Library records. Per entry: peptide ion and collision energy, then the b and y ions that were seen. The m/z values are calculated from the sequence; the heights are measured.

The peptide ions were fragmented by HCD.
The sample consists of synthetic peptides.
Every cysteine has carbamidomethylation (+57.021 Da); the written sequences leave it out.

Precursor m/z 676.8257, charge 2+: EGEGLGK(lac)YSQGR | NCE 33
• 175.119   11.6 <y1+>
• 187.071   18.0 <b2+>
• 232.140   8.4 <y2+>
• 316.114   1.1 <b3+>
• 360.199   5.5 <y3+>
• 372.182   1.1 <b7++>
• 373.135   1.5 <b4+>
• 405.709   1.3 <y6++>
• 434.220   1.8 <y7++>
• 447.231   27.7 <y4+>
• 486.219   0.9 <b5+>
• 490.762   1.6 <y8++>
• 497.230   0.7 <b9++>
• 519.272   2.1 <y9++>
• 610.294   45.4 <y5+>
• 743.357   0.8 <b7+>
• 810.410   17.4 <y6+>
• 867.432   100.0 <y7+>
• 980.516   12.0 <y8+>
• 1037.537   25.5 <y9+>
• 1166.580   2.6 <y10+>
• 1223.601   1.5 <y11+>

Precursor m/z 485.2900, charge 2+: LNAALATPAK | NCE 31
• 147.113   100.0 <y1+>
• 218.150   3.1 <y2+>
• 228.134   70.1 <b2+>
• 299.171   38.8 <b3+>
• 300.689   1.2 <y6++>
• 315.203   86.4 <y3+>
• 370.208   28.2 <b4+>
• 416.250   25.8 <y4+>
• 483.293   11.5 <b5+>
• 487.287   40.9 <y5+>
• 600.372   55.8 <y6+>
• 671.409   44.4 <y7+>
• 742.446   81.8 <y8+>
• 752.430   6.1 <b8+>
• 856.489   21.9 <y9+>

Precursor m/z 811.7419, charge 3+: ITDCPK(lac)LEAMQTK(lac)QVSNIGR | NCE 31
• 175.119   55.1 <y1+>
• 215.139   36.6 <b2+>
• 232.140   44.5 <y2+>
• 330.166   21.7 <b3+>
• 345.224   18.0 <y3+>
• 387.217   7.9 <y7++>
• 459.267   54.6 <y4+>
• 487.275   5.6 <y8++>
• 546.299   93.8 <y5+>
• 601.828   12.4 <y10++>
• 645.368   73.1 <y6+>
• 773.426   100.0 <y7+>
• 830.900   7.1 <b13++>
• 972.515   14.3 <y16++>
• 973.543   31.9 <y8+>
• 987.979   5.6 <b16++>
• 1045.001   1.3 <b17++>
• 1074.590   43.1 <y9+>
• 1130.053   12.0 <b19++>
• 1202.649   18.6 <y10+>
• 1359.628   6.5 <b11+>
• 1404.726   32.4 <y12+>
• 1944.022   1.8 <y16+>

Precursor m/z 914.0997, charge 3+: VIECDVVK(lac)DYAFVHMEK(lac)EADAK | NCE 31
• 147.113   43.5 <y1+>
• 213.160   100.0 <b2+>
• 218.150   68.5 <y2+>
• 333.177   18.2 <y3+>
• 342.202   15.6 <b3+>
• 404.214   35.0 <y4+>
• 502.233   0.8 <b4+>
• 533.257   15.0 <y5+>
• 565.761   9.6 <y9++>
• 565.774   2.9 <b9++>
• 615.295   4.7 <y10++>
• 617.260   2.6 <b5+>
• 688.829   3.6 <y11++>
• 724.348   7.3 <y12++>
• 733.373   17.4 <y6+>
• 756.358   0.5 <b12++>
• 805.880   28.3 <y13++>
• 805.892   0.4 <b13++>
• 815.397   0.9 <b7+>
• 862.415   22.8 <y7+>
• 863.393   31.3 <y14++>
• 963.451   59.9 <y15++>
• 993.456   36.2 <y8+>
• 1012.985   36.4 <y16++>
• 1015.513   1.1 <b8+>
• 1062.520   9.0 <y17++>
• 1120.033   30.6 <y18++>
• 1130.515   46.7 <y9+>
• 1229.583   20.5 <y10+>
• 1376.651   25.7 <y11+>
• 1447.689   11.7 <y12+>
• 1610.752   5.4 <y13+>
• 1725.779   10.5 <y14+>
• 1925.895   3.9 <y15+>

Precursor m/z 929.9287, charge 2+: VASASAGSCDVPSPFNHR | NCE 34
• 171.113   8.2 <b2+>
• 175.119   17.3 <y1+>
• 258.145   12.6 <b3+>
• 312.178   5.5 <y2+>
• 329.182   5.2 <b4+>
• 670.342   20.5 <y5+>
• 757.374   5.1 <y6+>
• 844.876   3.9 <y16++>
• 854.427   100.0 <y7+>
• 953.495   30.0 <y8+>
• 1068.522   8.6 <y9+>
• 1228.553   10.2 <y10+>
• 1315.585   9.4 <y11+>
• 1372.606   31.1 <y12+>
• 1443.643   17.3 <y13+>
• 1530.675   9.8 <y14+>

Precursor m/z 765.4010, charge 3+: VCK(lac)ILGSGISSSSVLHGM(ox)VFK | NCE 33
• 147.113   28.5 <y1+>
• 197.128   9.9 <y3++>
• 294.181   34.5 <y2+>
• 393.250   7.5 <y3+>
• 540.285   9.9 <y4+>
• 597.307   53.7 <y5+>
• 647.827   30.8 <y12++>
• 732.879   17.5 <y14++>
• 734.365   67.0 <y6+>
• 743.412   8.1 <b6+>
• 776.395   17.0 <y15++>
• 804.906   43.1 <y16++>
• 830.444   7.9 <b7+>
• 847.449   47.8 <y7+>
• 861.448   53.8 <y17++>
• 887.466   6.9 <b8+>
• 917.990   18.8 <y18++>
• 946.518   18.6 <y8+>
• 1001.011   9.8 <b19++>
• 1033.550   18.9 <y9+>
• 1087.582   49.4 <b10+>
• 1120.582   34.9 <y10+>
• 1207.614   33.2 <y11+>
• 1294.646   100.0 <y12+>
• 1464.752   13.0 <y14+>
• 1608.805   14.5 <y16+>